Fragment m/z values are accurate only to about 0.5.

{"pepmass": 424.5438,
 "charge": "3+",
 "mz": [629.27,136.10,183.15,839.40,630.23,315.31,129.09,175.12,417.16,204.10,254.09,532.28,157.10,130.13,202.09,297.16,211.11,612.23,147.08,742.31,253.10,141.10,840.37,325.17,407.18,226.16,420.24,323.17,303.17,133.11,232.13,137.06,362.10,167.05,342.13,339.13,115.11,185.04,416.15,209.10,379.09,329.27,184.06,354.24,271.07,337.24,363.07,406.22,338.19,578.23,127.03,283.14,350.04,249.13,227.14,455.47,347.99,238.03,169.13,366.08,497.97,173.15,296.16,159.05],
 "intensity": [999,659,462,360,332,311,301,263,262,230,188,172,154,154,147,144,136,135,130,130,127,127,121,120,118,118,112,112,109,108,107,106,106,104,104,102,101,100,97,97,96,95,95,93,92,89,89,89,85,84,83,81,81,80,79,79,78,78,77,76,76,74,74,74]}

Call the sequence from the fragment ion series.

In neutral form, the 3+ precursor at m/z 424.5438 has a mass of 1270.610 Da.

The y series is read from the C-terminus and starts from water plus a proton (19.018):
y1 175.12: +156.10 = R
y2 303.17: +128.05 = K/Q
y3 417.16: +113.99 = N
y4 532.28: +115.12 = D
y5 629.27: +96.99 = P
y6 742.31: +113.04 = L/I
y7 839.40: +97.09 = P
The last y ion falls 432.22 short of MH+, which corresponds to a gap (residues unknown)

In the b series, reading runs from the N-terminus and begins at a proton (1.007):
b2 202.09: +201.08 = possibly N + S
b3 362.10: +160.01 = C(+57.02)

Given the precursor mass, the b ion at 362.10 and the y ion at 839.40 break bonds that are 71.12 apart: A

Reading, N- to C-terminus: {201.08}C(cam)APLPDN(K/Q)R (unresolved stretches are given as masses). L = Leu or Ile.

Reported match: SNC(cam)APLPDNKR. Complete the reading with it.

SN weighs 201.075, for the gap of 201.08.
Whole peptide: calculated 1270.609 Da, measured 1270.610.

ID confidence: 0.99
What each peak is: {"629.27": "y5", "839.40": "y7", "630.23": "y5 13C", "315.31": "y5^2", "175.12": "y1", "417.16": "y3", "532.28": "y4", "157.10": "y1-18", "202.09": "b2", "742.31": "y6", "840.37": "y7 13C", "420.24": "y7^2", "303.17": "y2", "362.10": "b3", "185.04": "b2-17", "209.10": "y3^2"}